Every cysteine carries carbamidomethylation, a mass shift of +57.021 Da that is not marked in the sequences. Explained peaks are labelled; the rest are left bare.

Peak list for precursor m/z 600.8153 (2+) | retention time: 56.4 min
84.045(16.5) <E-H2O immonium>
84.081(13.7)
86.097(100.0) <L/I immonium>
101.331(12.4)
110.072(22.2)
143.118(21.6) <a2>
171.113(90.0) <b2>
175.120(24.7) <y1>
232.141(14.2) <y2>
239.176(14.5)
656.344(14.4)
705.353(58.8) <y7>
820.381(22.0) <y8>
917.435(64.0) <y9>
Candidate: VALPDGSSLEGR [confident]
Error: +1.2 ppm
Bonds covered: 6 of 11
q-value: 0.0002
Neutral mass: 1199.616 Da
Order not shown by the fragments: V1-A2, G6-E10

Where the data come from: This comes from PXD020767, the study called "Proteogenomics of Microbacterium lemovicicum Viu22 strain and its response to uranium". The sample was prepared from Microbacterium sp. LEw-1055. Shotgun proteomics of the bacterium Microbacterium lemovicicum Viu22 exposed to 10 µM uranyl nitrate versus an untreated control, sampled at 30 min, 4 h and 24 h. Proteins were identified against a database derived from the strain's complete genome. Recorded for this sample: strain: Viu22. Proteins were subjected to digestion with trypsin. Spectra from Q Exactive HF.